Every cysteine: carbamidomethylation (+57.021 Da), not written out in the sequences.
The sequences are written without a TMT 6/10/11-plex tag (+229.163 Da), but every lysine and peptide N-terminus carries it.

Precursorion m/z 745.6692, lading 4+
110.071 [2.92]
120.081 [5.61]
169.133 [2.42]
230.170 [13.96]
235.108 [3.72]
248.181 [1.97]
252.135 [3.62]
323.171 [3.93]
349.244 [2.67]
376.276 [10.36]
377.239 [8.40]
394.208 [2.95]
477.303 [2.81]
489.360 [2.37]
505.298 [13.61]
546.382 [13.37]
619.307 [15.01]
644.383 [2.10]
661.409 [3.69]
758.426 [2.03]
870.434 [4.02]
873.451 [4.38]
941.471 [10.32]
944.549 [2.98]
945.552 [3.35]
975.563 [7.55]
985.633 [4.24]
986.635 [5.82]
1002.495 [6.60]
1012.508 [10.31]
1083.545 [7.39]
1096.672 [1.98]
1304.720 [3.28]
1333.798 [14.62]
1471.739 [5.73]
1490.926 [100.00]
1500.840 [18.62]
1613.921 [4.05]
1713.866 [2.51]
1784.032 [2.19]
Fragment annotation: y1 +K (376.276), y6 (975.563), y9 +TLD (1304.720), y11 +PV (1500.840), y12 +L (1613.921), y14 +AV (1784.032), b4 (619.307), b7 +PPG (870.434), b8 +A (941.471), b9 +A (1012.508), b10 +A (1083.545), internal-PPG (252.135), internal-PPGA (323.171), internal-PPGAA (394.208), cleaved tag (230.170)
Rank 1: NSGMPPGAAAIAVLPVTLDTPMNRK
Estimated confidence: 0.90
Competing matches: nothing close
Modified residues: only the fixed ones; Calculated monoisotopic mass: 2978.6451 Da; Error: +0.9 ppm; Bonds covered: 11 of 24; Organism: Homo sapiens; Precursor neutral mass: 2978.648 Da; Order not shown by the fragments: N1-M4, P5-G7, A12-V13, P15-V16, T17-D19, T20-R24

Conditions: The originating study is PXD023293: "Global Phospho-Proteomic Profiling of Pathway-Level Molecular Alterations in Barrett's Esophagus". The biological source of the sample is Homo sapiens. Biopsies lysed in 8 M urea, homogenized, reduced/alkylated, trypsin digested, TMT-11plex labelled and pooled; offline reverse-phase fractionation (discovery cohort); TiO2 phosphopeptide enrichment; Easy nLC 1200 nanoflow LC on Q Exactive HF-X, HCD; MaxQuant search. Conditions of this sample: material: esophageal biopsy; multiplexed: Barrett's esophagus, paired adjacent normal and non-Barrett's control biopsies. Proteins were subjected to digestion with trypsin. Data acquired on Q Exactive HF-X. Processing: isotope clusters collapsed and converted to charge 1; other peaks left as measured.